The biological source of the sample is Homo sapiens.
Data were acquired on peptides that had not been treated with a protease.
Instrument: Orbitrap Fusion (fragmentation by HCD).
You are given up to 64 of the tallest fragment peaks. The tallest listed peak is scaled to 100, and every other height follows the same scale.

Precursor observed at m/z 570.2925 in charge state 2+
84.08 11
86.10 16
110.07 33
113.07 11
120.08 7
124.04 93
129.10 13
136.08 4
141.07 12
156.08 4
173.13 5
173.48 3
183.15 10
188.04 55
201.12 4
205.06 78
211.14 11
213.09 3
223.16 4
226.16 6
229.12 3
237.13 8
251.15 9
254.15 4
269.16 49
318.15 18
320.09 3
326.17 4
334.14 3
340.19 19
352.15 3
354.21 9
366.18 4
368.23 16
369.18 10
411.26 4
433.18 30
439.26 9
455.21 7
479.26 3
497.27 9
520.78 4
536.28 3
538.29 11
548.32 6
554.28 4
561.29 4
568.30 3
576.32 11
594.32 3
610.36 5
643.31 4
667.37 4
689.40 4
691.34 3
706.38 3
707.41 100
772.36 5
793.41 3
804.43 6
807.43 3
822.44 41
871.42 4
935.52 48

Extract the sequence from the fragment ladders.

Precursor m/z 570.2925, charge 2+, neutral mass 1138.570 Da.

y-ion series, C-terminus onward, starting at 19.018 (water plus a proton):
y2 269.16: +250.14 = a gap (could be H + L/I, in either order)
y3 368.23: +99.07 = V
y4 497.27: +129.04 = E
y5 610.36: +113.09 = L/I
y6 707.41: +97.05 = P
y7 822.44: +115.03 = D
y8 935.52: +113.08 = L/I
The gap from the last y ion to the whole peptide (MH+) is 204.06, which corresponds to a gap (could be C + T, or G + M(+15.99), in either order)

b series read N-terminus first; origin at a proton (1.007):
b2 205.06: +204.05 = a gap (could be C + T, or G + M(+15.99), in either order)
b3 318.15: +113.09 = L/I
b4 433.18: +115.03 = D
b6 643.31: +210.13 = a gap (could be L/I + P, in either order)
b7 772.36: +129.05 = E
b8 871.42: +99.06 = V
Step from the last b ion to MH+ less water: 250.15 = a gap (could be H + L/I, in either order)

The steps fix [204.05 Da]LDPLEV[250.14 Da], where a mass stands for residues that they leave open. Read L as L or I.

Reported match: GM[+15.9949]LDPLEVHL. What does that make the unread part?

Gap 204.05 -> GM[+15.9949] (204.057)
Gap 250.14 -> HL (250.143)
Its calculated mass is 1138.569 Da, and the precursor gives 1138.570.

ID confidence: confident, 99%
Labelled peaks: 269.16 is y2, 368.23 is y3, 497.27 is y4, 610.36 is y5, 707.41 is y6, 354.21 is y6^2, 822.44 is y7, 935.52 is y8, 205.06 is b2, 318.15 is b3, 433.18 is b4, 643.31 is b6, 772.36 is b7, 871.42 is b8, 251.15 is y2-H2O, 479.26 is y4-H2O, 689.40 is y6-H2O, 804.43 is y7-H2O, 141.07 is b2-CH4SO, 254.15 is b3-CH4SO, 369.18 is b4-CH4SO, 807.43 is b8-CH4SO, 538.29 is precursor-CH4SO^2, 561.29 is precursor-H2O^2, 183.15 is internal PL-CO, 201.12 is internal LD-CO, 211.14 is internal PL, 213.09 is internal DP, 229.12 is internal LD, 237.13 is internal VH, 326.17 is internal LDP, 340.19 is internal PLE, 366.18 is internal EVH, 439.26 is internal LDPL, 455.21 is internal DPLE, 576.32 is internal PLEVH, 86.10 is Imm-L/I, 110.07 is Imm-H